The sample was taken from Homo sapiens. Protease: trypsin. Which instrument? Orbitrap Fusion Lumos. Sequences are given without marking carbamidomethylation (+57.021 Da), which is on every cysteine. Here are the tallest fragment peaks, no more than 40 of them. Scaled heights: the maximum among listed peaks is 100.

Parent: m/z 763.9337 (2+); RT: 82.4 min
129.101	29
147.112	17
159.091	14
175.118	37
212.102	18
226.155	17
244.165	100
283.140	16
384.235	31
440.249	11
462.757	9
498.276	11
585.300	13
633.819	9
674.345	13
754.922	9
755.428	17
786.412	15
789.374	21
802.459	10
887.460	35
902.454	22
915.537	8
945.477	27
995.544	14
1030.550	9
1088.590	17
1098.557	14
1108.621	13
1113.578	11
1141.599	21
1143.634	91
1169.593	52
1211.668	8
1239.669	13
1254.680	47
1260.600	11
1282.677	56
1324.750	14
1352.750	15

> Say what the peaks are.
175.118  y1
384.235  b3
462.757  b8^2
498.276  b9^2
755.428  precursor-17^2
802.459  y7
915.537  y8
995.544  b9
1108.621  b10
1143.634  y10
1211.668  a11
1239.669  b11
1324.750  a12
1352.750  b12

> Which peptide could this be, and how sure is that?
INRPMLQAALMLR
Probability: 0.99

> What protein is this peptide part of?
Bifunctional epoxide hydrolase 2 (EPHX2, P34913), residues 101 to 113.

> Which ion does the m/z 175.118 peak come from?
For m/z 175.118, the assignment is y1: the last residue (R), charge 1+.